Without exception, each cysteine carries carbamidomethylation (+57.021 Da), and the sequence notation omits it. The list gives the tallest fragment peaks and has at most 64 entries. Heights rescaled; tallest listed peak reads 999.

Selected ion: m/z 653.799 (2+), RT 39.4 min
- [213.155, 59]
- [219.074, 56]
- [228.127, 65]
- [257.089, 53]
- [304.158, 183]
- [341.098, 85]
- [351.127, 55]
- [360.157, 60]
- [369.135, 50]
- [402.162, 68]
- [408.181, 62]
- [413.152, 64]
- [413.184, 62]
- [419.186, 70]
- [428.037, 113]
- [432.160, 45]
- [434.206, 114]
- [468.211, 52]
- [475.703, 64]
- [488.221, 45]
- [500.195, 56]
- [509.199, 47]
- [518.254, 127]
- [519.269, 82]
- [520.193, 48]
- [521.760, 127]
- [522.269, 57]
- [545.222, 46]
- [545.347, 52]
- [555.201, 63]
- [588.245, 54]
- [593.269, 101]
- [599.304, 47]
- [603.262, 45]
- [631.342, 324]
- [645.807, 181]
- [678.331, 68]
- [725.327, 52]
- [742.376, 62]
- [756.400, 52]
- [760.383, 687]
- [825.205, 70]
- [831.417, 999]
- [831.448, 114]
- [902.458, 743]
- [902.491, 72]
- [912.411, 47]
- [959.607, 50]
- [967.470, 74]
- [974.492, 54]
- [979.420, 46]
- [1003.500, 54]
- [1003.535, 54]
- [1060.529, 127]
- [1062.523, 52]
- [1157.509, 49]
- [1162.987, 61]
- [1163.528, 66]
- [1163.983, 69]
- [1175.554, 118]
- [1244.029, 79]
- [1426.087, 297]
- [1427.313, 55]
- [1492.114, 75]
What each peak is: y2 +ER 304.16, y3 +D 419.19, y4 +V 518.25, y5 +L 631.34, y6 +E 760.38, y7 +A 831.42, y8 +A 902.46, y9 +T 1003.50, y10 +G 1060.53, y11 +D 1175.55, y3-17 402.16, y6-18 742.38, y10-18^2 521.76
Possible peptides:
1. MDGTAAELVDER - very strong
Formula: C52H87N15O22S; Theoretical neutral mass: 1305.5871 Da; Bond coverage: 10 of 11; Precursor neutral mass: 1305.583 Da; Residues the ladder does not order: E11-R12

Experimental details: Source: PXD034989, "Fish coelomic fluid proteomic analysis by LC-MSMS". Peptides were generated by digestion with trypsin. Run on timsTOF Pro.